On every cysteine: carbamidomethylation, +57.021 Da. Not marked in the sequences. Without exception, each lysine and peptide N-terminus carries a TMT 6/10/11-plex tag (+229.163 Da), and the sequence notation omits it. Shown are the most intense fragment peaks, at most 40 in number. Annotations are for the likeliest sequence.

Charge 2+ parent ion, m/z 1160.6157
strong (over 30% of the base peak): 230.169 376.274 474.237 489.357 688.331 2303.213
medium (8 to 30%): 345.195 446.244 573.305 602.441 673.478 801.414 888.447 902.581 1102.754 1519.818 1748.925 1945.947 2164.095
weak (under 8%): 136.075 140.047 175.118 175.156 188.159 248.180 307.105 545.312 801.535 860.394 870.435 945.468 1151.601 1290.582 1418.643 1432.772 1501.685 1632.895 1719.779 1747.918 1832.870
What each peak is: 230.169 whole tag, 345.195 b1, 376.274 y1, 446.244 a2, 474.237 b2, 489.357 y2, 545.312 a3, 573.305 b3, 602.441 y3, 673.478 y4, 688.331 b4, 801.414 b5, 801.535 y5, 870.435 b6-H2O, 888.447 b6, 902.581 y6, 945.468 b7, 1151.601 parent-H2O^2, 1290.582 b10, 1418.643 b11, 1432.772 y11, 1501.685 b12-H2O, 1519.818 y12, 1632.895 y13, 1747.918 y14, 1748.925 y14 isotope
Top candidate: DEVDISGTDEQTQALLK
Probability correct: 0.99
Modified residues: only the fixed ones; Calculated mass: 2319.2211 Da; Precursor mass error: -1.8 ppm; Bonds covered: 14 of 16; Residues whose order the peaks leave open: T8-E10

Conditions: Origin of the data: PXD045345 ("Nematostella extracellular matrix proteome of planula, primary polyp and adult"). Sampled organism(s): Nematostella vectensis. The sample: material: decellularized mesoglea (extracellular matrix). Cleavage enzyme: trypsin. Spectrometer: Q Exactive.